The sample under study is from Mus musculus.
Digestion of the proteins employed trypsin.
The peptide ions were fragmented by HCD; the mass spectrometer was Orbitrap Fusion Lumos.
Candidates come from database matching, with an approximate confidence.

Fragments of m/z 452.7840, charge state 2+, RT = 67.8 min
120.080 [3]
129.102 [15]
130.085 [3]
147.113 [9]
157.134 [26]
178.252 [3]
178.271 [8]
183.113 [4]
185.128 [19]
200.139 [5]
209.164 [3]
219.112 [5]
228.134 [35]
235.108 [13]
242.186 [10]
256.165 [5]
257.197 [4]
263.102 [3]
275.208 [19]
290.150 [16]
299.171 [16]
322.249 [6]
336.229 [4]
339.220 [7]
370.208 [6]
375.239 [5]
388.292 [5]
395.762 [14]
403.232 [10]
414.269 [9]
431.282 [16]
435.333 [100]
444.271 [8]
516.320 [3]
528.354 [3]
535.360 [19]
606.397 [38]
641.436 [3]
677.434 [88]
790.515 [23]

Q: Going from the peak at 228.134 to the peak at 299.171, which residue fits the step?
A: The gap comes to 71.037. The residue that fits is alanine (A), residue mass 71.037.

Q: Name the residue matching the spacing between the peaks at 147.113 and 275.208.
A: Spacing 128.095 -> lysine (K), residue mass 128.095.

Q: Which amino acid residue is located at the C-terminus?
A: Lysine, i.e. K.

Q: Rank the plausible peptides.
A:
  (carb)-ALAAFLKK, 85%

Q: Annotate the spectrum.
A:
120.080,immonium F
129.102,y1-H2O
130.085,y1-NH3
147.113,y1
157.134,internal-LA-CO
185.128,internal-LA
200.139,a2
219.112,internal-AF
228.134,b2
242.186,internal-LK
256.165,internal-LAA
257.197,y2-H2O
275.208,y2
290.150,internal-AAF
299.171,b3
339.220,y6^2
370.208,b4
388.292,y3
395.762,y7^2
403.232,internal-LAAF
444.271,prec-NH3^2
535.360,y4
606.397,y5
677.434,y6
790.515,y7

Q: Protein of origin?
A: Small ribosomal subunit protein eS19 (Rps19, Q9CZX8), residues 17 to 24.

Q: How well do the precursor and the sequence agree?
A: Using the theoretical m/z of 452.7844, one obtains an error of -0.8 ppm.

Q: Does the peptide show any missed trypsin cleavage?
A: 1: after K7.

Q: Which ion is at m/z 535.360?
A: The peak at m/z 535.360 belongs to y4, i.e. the last 4 residues (FLKK), charge 1+.